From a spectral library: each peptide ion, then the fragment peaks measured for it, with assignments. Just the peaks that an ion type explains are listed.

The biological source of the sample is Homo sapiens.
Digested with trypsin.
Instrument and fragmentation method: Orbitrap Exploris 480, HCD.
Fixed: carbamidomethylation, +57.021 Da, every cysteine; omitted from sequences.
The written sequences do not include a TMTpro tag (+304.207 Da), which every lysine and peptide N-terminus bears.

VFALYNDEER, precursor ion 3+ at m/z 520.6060
112.087 29 imm R-NH3
120.081 233 imm F
136.076 999 imm Y
158.092 56 y1-NH3
175.119 244 y1
230.077 45 ND internal
245.077 22 DE internal
278.113 26 YN internal
286.151 20 y2-H2O
287.135 40 y2-NH3
304.161 190 y2
305.214 77 intact tag
359.119 22 NDE internal
376.288 159 a1
393.141 20 YND internal
404.283 465 b1
415.193 32 y3-H2O
433.204 173 y3
523.356 65 a2
548.231 115 y4
551.351 558 b2
594.393 91 a3
622.388 619 b3
645.247 121 y5-NH3
662.274 272 y5
707.477 36 a4
735.472 128 b4
808.310 49 y6-NH3
825.337 225 y6
938.419 39 y7
Probability correct: 0.99

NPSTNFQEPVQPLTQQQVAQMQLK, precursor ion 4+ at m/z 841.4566
120.081 394 imm F
169.133 217 PV-CO internal
197.128 174 PV internal
200.103 81 AQ internal
240.098 82 QE-H2O internal
257.124 98 QQ internal
258.108 109 QE internal
305.214 296 intact tag
325.187 332 PVQ internal
419.257 610 b1
440.250 78 QPLT internal
451.320 999 y1
564.404 440 y2
568.308 86 PLTQQ internal
603.342 189 b3
675.435 118 y3-NH3
686.378 82 b4-H2O
692.463 267 y3
696.368 127 PLTQQQ internal
704.390 184 b4
818.432 415 b5
823.503 236 y4
951.562 107 y5
965.501 202 b6
1022.599 205 y6
1093.560 135 b7
1222.602 269 b8
Probability correct: 0.99

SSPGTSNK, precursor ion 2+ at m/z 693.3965
159.076 102 GT internal
305.214 483 intact tag
364.251 144 a1
392.246 728 b1
451.283 213 a2
451.320 318 y1
461.268 179 b2-H2O
479.278 582 b2
565.363 284 y2
633.352 151 b4
652.394 387 y3
734.402 206 b5
753.443 109 y4
810.464 126 y5
821.430 145 b6
907.517 999 y6
935.477 171 b7
994.549 286 y7
Probability correct: 0.99

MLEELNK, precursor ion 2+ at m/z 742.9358
305.214 999 intact tag
408.260 258 a1
436.255 726 b1
451.320 900 y1
549.339 304 b2
565.363 372 y2
678.381 364 b3
678.447 295 y3
779.432 120 a4
807.424 509 b4
807.488 123 y4
920.512 185 b5
1034.550 113 b6
Probability correct: 0.99

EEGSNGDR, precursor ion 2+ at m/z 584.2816
112.087 227 imm R-NH3
157.109 70 y1-H2O
158.093 145 y1-NH3
175.119 999 y1
273.120 63 y2-NH3
305.215 57 intact tag
330.141 60 y3-NH3
347.169 54 y3
434.258 75 b1
548.241 46 y5
563.299 63 b2
588.237 45 y6-NH3
605.264 202 y6
620.323 61 b3
707.356 61 b4
734.309 201 y7
Probability correct: 0.99